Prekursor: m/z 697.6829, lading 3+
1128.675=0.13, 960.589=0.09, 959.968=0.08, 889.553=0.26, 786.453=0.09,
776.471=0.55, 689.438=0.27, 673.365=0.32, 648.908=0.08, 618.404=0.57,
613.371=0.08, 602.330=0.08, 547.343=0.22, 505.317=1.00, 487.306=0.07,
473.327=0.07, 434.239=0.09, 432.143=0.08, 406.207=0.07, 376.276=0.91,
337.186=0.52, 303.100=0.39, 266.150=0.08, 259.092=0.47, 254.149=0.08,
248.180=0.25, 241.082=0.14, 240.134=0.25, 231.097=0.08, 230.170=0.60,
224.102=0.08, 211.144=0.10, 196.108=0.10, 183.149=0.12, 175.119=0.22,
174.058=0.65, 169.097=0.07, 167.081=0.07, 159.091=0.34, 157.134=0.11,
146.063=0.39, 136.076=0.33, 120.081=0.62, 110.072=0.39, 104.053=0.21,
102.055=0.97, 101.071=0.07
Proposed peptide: [Acetyl]-MEEPLGS[Phospho]PPAALSALEK[TMT6plex]
Probability: 0.99
Mods: acetylation on the N-terminus, phosphorylation on S7 and a TMT 6/10/11-plex tag on K17
Elemental formula: C86[13C]4H149N19[15N]O32PS
Theoretical neutral mass: 2090.0210 Da
Precursor mass error: +2.8 ppm
Explained intensity: 71%
Protein: RILP-like protein 1 (Rilpl1, Q9JJC6)
Location: 1-17
Observed mass: 2090.027 Da
Matched peaks: 376.276 is y1+ +K[TMT6plex] | 505.317 is y2+ +E | 618.404 is y3+ +L | 689.438 is y4+ +A | 776.471 is y5+ +S | 889.553 is y6+ +L | 960.589 is y7+ +A | 1128.675 is y9+ +PA | 613.371 is y10++ +P | 174.058 is b1+ +[Acetyl]-M | 303.100 is b2+ +E | 432.143 is b3+ +E | 487.306 is y2-H2O+ | 146.063 is a1+ | 169.097 is PA internal | 183.149 is PL-CO internal | 211.144 is PL internal | 231.097 is EE-CO internal | 240.134 is PAA internal | 241.082 is EE-H2O internal | 259.092 is EE internal | 266.150 is PPA internal | 337.186 is PPAA internal | 102.055 is imm E | 104.053 is imm M | 230.170 is tag ion

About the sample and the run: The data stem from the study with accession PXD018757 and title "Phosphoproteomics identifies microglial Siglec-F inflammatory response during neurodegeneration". Sample: Mus musculus. Recorded for this sample: method: TMT labelled, phosphopeptide enrichment, LC-MS/MS. Protein digestion was performed with trypsin. Spectra were acquired by HCD fragmentation.